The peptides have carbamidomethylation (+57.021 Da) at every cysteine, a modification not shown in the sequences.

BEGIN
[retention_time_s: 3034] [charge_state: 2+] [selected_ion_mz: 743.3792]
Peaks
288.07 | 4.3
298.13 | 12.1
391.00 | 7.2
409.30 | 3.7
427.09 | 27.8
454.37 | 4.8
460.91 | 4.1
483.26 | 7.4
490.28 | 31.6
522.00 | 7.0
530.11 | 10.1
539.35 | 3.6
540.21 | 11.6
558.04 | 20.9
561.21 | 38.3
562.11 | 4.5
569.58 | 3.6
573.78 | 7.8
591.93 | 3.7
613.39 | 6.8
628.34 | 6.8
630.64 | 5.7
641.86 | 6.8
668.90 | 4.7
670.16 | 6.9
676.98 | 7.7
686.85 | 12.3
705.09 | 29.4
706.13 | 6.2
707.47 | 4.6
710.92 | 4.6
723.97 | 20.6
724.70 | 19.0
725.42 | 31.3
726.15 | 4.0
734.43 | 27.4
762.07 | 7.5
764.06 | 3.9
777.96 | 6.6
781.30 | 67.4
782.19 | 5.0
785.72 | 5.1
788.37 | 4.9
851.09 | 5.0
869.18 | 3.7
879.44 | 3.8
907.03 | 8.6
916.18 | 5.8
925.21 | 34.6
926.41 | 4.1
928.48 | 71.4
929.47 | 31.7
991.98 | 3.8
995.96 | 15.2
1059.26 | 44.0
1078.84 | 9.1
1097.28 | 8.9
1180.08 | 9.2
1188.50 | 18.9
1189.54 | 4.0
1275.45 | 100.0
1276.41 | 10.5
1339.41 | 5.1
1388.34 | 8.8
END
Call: PLSEMFGYATTLR (prob. 0.99)
Modifications: none | Molecular formula: C67H104N16O20S | Theoretical neutral mass: 1484.7334 Da | Precursor error: +7.1 ppm | Explained intensity: 70% | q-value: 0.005 | Taxon: Trichococcus patagoniensis | Order not fixed by the main ion series: L12-R13
What each peak is:
- y11, 1275.45
- y8, 928.48
- y7, 781.30
- y9, 1059.26
- y5, 561.21
- b8, 925.21
- y8 13C, 929.47
- y4, 490.28
- b6, 705.09
- b4, 427.09
- parent-H2O^2, 734.43
- b5, 558.04
- y6, 723.97
- y10, 1188.50
- b3, 298.13
- b5-H2O, 540.21
- y11 13C, 1276.41
- a5 or y9^2, 530.11
- b10, 1097.28
- y12, 1388.34
- b7, 762.07
- y7 13C, 782.19
- y5 13C, 562.11
- y2, 288.07
- y10 13C, 1189.54

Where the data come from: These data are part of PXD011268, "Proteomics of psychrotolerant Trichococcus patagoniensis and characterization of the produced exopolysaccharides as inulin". Sample source (organism): Trichococcus patagoniensis. Sample details: strain: DSM 18806T; material: cells; treatment: growth at 30 °C; extract: French press lysate, in-gel tryptic digest; fraction: gel slice a. The peptides come from proteins digested with trypsin. Fragmentation by CID; spectra measured on LTQ Orbitrap. Fragments were measured at unit resolution, so match them within 0.5 m/z.